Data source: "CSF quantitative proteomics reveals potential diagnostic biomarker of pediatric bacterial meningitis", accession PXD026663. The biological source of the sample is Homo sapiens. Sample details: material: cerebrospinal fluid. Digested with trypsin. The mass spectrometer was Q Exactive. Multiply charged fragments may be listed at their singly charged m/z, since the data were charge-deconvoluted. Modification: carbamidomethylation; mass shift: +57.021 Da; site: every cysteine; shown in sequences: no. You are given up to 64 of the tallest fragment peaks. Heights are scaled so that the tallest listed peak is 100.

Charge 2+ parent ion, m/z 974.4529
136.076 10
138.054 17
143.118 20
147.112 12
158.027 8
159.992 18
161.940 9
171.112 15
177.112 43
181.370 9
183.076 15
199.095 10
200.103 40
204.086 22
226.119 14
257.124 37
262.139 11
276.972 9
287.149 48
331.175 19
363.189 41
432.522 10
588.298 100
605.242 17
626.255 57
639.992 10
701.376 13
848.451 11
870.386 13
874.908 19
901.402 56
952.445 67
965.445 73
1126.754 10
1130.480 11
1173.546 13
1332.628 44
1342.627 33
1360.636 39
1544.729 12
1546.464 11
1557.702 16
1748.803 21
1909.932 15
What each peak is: 147.112 (y1); 183.076 (b2-NH3); 200.103 (b2); 226.119 (internal PQ); 257.124 (b3); 262.139 (y2); 363.189 (y3); 588.298 (y5); 701.376 (y6); 848.451 (y7); 874.908 (y15++); 965.445 (p-H2O++); 1544.729 (y13); 1748.803 (y15)
Proposed peptide: AQGFTEDTIVFLPQTDK plus a calcium ion in place of two protons (+37.947 Da), site not determined
How sure: 0.90
Protein's organism: Homo sapiens